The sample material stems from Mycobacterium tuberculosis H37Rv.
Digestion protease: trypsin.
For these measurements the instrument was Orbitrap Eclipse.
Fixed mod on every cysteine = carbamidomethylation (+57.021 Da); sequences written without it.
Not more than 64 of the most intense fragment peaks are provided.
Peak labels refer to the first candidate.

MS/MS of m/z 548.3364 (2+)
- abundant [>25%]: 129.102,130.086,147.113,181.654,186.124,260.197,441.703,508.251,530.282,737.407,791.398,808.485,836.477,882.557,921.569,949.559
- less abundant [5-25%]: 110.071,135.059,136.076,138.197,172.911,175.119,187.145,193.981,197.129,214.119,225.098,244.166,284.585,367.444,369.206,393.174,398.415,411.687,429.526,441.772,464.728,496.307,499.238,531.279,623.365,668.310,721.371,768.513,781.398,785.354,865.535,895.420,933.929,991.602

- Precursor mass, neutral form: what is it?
  Neutral mass: 1094.658 Da; formula: (m/z − 1.00728) × 2.

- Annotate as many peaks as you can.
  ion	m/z
y1-H2O	129.102
y1-NH3	130.086
y1	147.113
a2	186.124
internal-PV	197.129
b2	214.119
y2	260.197
b7++	369.206
b7	737.407
y7	768.513
a8	808.485
b8	836.477
y8-NH3	865.535
y8	882.557
a9	921.569
b9	949.559

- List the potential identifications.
  NVNGRPVVLK 99%

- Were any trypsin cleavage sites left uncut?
  Zero missed sites.